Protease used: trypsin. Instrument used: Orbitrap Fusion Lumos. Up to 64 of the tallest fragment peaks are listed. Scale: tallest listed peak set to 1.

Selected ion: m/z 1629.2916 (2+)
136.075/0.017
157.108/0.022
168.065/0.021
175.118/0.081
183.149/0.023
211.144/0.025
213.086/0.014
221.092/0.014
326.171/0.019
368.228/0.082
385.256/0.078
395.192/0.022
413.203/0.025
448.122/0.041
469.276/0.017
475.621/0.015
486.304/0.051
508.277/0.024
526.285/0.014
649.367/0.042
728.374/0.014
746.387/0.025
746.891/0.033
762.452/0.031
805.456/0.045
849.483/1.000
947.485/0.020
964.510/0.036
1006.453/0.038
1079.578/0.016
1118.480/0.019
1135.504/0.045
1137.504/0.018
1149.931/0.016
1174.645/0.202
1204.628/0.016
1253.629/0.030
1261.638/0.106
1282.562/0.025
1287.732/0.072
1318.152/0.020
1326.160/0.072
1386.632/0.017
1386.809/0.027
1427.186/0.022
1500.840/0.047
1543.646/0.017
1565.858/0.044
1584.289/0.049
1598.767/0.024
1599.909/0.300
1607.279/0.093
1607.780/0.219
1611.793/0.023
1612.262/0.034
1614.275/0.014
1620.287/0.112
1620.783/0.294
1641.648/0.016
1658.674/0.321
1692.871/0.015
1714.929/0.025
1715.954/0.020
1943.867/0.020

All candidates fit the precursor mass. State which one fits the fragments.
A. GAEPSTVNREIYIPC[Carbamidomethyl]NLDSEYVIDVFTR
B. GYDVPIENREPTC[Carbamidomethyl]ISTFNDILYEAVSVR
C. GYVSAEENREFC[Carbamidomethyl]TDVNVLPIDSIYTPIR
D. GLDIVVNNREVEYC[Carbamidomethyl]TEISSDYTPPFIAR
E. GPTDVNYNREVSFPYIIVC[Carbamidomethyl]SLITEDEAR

C
b and y ions matched in the spectrum: 2 for A, 2 for B, 22 for C, 3 for D and 1 for E.

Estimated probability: 0.99
Fragment annotation: {"y7": 849.48, "b14": 1658.67, "y14": 1599.91, "parent-17(2+)": 1620.78, "y10": 1174.65, "parent-18(2+)": 1620.29, "y21(2+)": 1261.64, "y3-17": 368.23, "y1": 175.12, "y3": 385.26, "y11": 1287.73, "y22(2+)": 1326.16, "y4": 486.30, "y13": 1500.84, "b10": 1135.50, "y5": 649.37, "b9": 1006.45, "y8": 964.51, "y6": 762.45, "y12": 1386.81, "y15": 1714.93, "b11": 1282.56, "int LP": 211.14, "int PIDS": 413.20, "int LP-28": 183.15, "y1-18": 157.11, "y8-17": 947.49, "int PID": 326.17, "b10-17": 1118.48, "y4-17": 469.28, "b13": 1543.65, "b24(2+)": 1386.63, "imm. Y": 136.08, "b14-17": 1641.65, "int PIDSI": 526.29, "b2": 221.09}